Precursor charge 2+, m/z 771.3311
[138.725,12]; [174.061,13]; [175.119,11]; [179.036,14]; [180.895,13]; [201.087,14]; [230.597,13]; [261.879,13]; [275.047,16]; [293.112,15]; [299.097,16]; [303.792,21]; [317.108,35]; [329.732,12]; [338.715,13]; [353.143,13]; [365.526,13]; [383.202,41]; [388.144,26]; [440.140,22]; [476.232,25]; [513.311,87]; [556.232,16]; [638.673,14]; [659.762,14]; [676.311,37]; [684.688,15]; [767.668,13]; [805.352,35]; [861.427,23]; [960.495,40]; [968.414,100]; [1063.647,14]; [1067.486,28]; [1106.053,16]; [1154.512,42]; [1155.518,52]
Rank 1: DSNASVYEAEAEEK
Assignment confidence: 0.99
Mods: none | Calculated mass: 1540.6529 Da | Error: -3.4 ppm | Matched intensity: 45% | Backbone bonds with an ion: 7 of 13 | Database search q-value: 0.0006 | From protein: Tropomyosin-2-like (LOC116295717, A0A6P8I3W1) | Measured neutral mass: 1540.648 Da | Stretches of unproven order: D1-N3, A9-E10, A11-K14
Peak assignments:
299.097  b_3-H2O
317.108  b_3
388.144  b_4
476.232  y_4
556.232  b_6-H2O
676.311  y_6
805.352  y_7
968.414  y_8
1067.486  y_9
1154.512  y_10
1155.518  y_10+i

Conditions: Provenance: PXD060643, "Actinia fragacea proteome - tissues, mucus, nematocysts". Biological source: Actinia fragacea. For digestion, trypsin was used. Data were collected on Q Exactive HF.